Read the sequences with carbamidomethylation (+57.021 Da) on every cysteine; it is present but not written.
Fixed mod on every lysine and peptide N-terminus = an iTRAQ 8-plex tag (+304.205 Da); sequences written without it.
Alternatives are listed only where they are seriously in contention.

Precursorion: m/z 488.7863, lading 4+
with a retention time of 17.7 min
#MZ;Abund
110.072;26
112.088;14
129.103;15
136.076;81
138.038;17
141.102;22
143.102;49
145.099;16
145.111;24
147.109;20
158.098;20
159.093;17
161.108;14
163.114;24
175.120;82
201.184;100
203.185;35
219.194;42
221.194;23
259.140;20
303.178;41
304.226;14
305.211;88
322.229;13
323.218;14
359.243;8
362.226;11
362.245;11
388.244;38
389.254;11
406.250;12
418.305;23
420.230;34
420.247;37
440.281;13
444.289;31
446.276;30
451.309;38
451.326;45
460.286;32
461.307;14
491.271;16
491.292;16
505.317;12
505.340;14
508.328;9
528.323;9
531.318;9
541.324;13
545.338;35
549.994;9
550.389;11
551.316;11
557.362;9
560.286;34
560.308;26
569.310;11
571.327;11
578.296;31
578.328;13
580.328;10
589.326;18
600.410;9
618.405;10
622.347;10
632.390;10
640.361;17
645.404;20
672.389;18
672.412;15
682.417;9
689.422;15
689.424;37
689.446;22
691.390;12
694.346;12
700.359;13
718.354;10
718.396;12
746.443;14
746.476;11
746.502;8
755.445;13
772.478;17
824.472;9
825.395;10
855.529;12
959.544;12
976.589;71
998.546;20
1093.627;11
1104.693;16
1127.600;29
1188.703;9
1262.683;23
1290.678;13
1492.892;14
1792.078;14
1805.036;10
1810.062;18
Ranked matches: {"RLDKLEEAITR": "very high, 98%"}
Mods: only the fixed ones | Molecular formula: C71[13C]14H150N24[15N]2O25 | Monoisotopic mass: 1951.1676 Da | Mass error: -26.3 ppm | Share of listed intensity explained: 23% | Precursor neutral mass: 1951.116 Da
Peak labels: {"112.088": "imm R-17", "175.120": "y1", "259.140": "y2-17", "305.211": "cleaved tag", "389.254": "y3", "460.286": "y4", "461.307": "b1", "557.362": "b2-17", "571.327": "y5-18", "589.326": "y5", "632.390": "y8^2", "672.389": "b3-17", "682.417": "b6^2", "689.424": "b3", "700.359": "y6-18", "746.443": "y10^2", "976.589": "precursor^2", "1104.693": "b4-17", "1492.892": "b7"}

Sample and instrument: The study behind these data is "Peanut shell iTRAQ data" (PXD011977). Organism(s): Arachis hypogaea. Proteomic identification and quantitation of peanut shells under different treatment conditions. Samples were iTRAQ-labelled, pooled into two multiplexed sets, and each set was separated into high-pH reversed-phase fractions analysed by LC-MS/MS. Sample details: run type: fraction series; material: shell; extract: high-pH reversed-phase peptide fraction; itraq channels: mixed treatment conditions. Cleavage enzyme: trypsin. Which instrument? TripleTOF 5600.